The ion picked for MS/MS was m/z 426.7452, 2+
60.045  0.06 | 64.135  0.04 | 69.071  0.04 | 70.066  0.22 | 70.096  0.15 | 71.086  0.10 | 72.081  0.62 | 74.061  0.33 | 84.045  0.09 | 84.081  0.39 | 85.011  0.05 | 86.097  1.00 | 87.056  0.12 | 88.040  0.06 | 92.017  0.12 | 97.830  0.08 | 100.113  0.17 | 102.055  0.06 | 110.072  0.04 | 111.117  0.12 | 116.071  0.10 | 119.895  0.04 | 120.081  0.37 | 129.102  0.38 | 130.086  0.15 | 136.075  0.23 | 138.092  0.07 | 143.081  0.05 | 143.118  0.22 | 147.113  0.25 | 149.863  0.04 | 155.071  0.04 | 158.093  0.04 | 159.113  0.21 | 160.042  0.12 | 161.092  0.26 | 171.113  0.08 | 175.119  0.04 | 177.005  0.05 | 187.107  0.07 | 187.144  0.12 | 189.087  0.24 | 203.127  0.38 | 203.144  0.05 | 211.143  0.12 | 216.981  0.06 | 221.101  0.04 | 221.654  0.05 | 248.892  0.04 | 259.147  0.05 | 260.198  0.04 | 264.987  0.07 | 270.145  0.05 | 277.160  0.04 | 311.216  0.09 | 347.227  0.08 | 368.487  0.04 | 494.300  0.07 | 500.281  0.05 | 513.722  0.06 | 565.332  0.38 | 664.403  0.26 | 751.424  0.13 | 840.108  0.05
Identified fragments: 86.097 immonium L/I; 72.081 immonium V; 84.081 immonium K-NH3; 565.332 y5; 129.102 y1-H2O; 120.081 immonium F; 74.061 a1; 664.403 y6; 161.092 a2; 147.113 y1; 189.087 b2; 143.118 internal VA-CO; 159.113 internal SV-CO; 130.086 y1-NH3; 751.424 y7; 347.227 y3; 171.113 internal VA; 494.300 y4; 187.107 internal SV; 60.045 immonium S; 270.145 b3-H2O; 260.198 y2
What it could be:
  TSVAFSLK 0.99
Modifications: none | Error: +0.7 ppm | Matched intensity: 61% | Backbone bonds with an ion: 7 of 7 | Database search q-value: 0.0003 | Order not shown by the fragments: none

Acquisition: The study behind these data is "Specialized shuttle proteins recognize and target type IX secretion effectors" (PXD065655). In terms of species, the sample is from Flavobacterium johnsoniae. Conditions of this sample: strain: CJ1827 (streptomycin-resistant derivative of ATCC 17061); material: cell lysate; medium: Casitone Yeast Extract (CYE); extract: anti-GFP co-immunoprecipitation after DSSO cross-linking. Proteolysis: trypsin. The instrument used was Q Exactive Plus. Charge deconvolution was applied to those fragments whose charge was readable.